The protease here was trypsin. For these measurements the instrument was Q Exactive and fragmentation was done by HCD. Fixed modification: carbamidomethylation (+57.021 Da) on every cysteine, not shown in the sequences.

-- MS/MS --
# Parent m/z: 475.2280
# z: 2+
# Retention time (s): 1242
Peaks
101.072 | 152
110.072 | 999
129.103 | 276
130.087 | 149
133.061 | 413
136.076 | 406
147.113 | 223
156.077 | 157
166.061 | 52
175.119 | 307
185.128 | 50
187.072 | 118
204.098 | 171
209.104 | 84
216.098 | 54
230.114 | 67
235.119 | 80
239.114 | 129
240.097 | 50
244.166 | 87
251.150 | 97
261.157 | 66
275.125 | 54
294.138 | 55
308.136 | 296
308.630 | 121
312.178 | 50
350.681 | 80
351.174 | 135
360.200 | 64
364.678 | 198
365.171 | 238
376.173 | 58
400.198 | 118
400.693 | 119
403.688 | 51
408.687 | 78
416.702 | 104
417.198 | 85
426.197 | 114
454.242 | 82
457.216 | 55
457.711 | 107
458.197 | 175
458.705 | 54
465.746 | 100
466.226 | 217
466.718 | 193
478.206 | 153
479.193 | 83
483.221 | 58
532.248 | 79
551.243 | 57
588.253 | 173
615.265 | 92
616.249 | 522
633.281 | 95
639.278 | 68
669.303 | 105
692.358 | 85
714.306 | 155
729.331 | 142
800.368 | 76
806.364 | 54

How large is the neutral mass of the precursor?
By the relation M = (m/z − 1.00728) × 2, M is 948.441 Da.

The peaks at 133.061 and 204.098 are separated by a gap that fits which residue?
Observed 71.037, residue mass 71.037, matched to alanine (A).

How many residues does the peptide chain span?
8 residues.

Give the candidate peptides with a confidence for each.
  QETHHLAN, probability 99%

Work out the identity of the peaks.
y1 +N = 133.061; y2 +A = 204.098; y4 +HL = 454.242; b5 = 633.281; y2-NH3 = 187.072; b2-H2O = 240.097; b4-H2O = 478.206; b4-NH3 = 479.193; b5-H2O = 615.265; b5-NH3 = 616.249; b5-H2O^2 = 308.136; b5-NH3^2 = 308.630; b6-NH3 = 729.331; b6-H2O^2 = 364.678; b6-NH3^2 = 365.171; b7-NH3 = 800.368; b7-H2O^2 = 400.198; b7-NH3^2 = 400.693; a1 = 101.072; a2 = 230.114; parent-H2O^2 = 466.226; parent-NH3^2 = 466.718; int LA = 185.128; int TH = 239.114; int HL = 251.150; int HH = 275.125; int THH = 376.173; immonium H = 110.072

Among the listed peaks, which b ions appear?
b5.

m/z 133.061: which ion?
At m/z 133.061: y1, corresponding to the last residue (N), charge 1+.

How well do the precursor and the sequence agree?
Expected m/z 475.2279; deviation +0.1 ppm.

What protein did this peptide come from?
Hydroxymethylglutaryl-CoA synthase, cytoplasmic (HMGCS1, P23228, Gallus gallus), residues 432 to 439.